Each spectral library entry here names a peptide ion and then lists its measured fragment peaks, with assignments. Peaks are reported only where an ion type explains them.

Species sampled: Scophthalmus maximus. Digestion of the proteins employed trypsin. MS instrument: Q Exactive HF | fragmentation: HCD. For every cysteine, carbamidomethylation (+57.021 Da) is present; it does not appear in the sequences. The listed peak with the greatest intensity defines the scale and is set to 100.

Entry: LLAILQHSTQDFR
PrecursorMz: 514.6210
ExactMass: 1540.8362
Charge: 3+
mz: [110.072, 120.081, 175.119, 199.180, 227.176, 298.214, 322.188, 445.711, 500.733, 501.230, 509.737, 566.276, 622.827, 658.340, 714.886, 753.346, 890.412, 1018.471, 1131.555]
intensity: [24.0, 39.2, 28.8, 100.0, 43.0, 21.0, 95.9, 23.7, 18.5, 22.1, 17.2, 35.4, 22.9, 85.3, 30.5, 45.4, 53.1, 22.5, 13.3]
annotation: ["imm. H", "imm. F", "y1", "a2", "b2", "b3", "y2", "y7 2+", "y8-H2O 2+", "y8-NH3 2+", "y8 2+", "y9 2+", "y10 2+", "y11 2+", "y12 2+", "y6", "y7", "y8", "y9"]
Conf.: confident, 99%

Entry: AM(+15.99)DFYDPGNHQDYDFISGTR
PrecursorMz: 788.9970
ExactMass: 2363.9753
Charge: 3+
mz: [110.071, 120.081, 121.085, 136.076, 155.081, 175.119, 219.079, 235.108, 263.103, 270.111, 334.105, 410.136, 420.221, 453.183, 481.174, 533.310, 669.808, 680.372, 794.864, 795.358, 803.867, 861.391, 934.392, 940.450, 942.911, 958.459, 1016.453, 1065.463, 1073.492, 1073.966, 1201.541, 1338.598, 1606.730]
intensity: [5.9, 13.8, 3.2, 10.7, 6.1, 9.5, 14.4, 3.7, 3.4, 4.5, 20.3, 4.8, 5.4, 7.3, 3.6, 3.5, 5.2, 7.6, 3.3, 15.5, 100.0, 7.8, 4.5, 4.6, 12.6, 5.8, 7.8, 4.9, 9.0, 19.9, 6.1, 3.4, 4.4]
annotation: ["imm. H", "imm. F", "imm. F iso1", "imm. Y", "b2-CH4SO", "y1", "b2", "DF-CO internal", "DF internal", "b3-CH4SO", "b3", "M(+15.99)DF internal", "y4", "a4", "b4", "y5", "y11 2+", "y6", "y14-H2O 2+", "y14-NH3 2+", "y14 2+", "y15 2+", "y16-NH3 2+", "y8-H2O", "y16 2+", "y8", "y17 2+", "y18-NH3 2+", "y9", "y18 2+", "y10", "y11", "y14"]
Conf.: confident, 99%